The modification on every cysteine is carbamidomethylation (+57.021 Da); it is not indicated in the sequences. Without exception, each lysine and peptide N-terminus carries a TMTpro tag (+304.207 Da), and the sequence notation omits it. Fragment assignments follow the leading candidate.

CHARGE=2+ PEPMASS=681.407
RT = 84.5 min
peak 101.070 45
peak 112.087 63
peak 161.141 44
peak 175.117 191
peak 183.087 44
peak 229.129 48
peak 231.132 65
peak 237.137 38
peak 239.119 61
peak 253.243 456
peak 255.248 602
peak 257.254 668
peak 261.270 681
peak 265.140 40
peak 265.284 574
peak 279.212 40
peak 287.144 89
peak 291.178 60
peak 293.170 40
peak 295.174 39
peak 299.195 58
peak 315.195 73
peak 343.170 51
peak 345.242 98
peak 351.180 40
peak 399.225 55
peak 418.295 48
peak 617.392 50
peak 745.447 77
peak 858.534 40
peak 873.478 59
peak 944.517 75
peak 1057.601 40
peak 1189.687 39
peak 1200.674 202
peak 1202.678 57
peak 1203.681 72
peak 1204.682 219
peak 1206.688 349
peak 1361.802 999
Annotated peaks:
- 175.12: y1 +R
- 873.48: y7
- 944.52: y8 +A
- 418.30: b1 +L
- 617.39: b3 +AQ
- 745.45: b4 +Q
- 858.53: b5 +L
- 1361.80: parent
- 101.07: imm. Q
- 112.09: imm. R-17
Proposed peptides:
#1 LAQQLTVER	strong, 90%
Calculated mass: 1360.7999 Da
Bond coverage: 6 of 8
Precursor neutral mass: 1360.799 Da

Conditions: Material from Cricetulus griseus was analysed. Conditions of this sample: run type: fraction series; strain: CHO-K1 GS; material: cells; extract: tryptic peptides, high pH reversed-phase fraction; fraction: fraction 3. Protease used: trypsin. Instrument for these spectra: timsTOF Pro.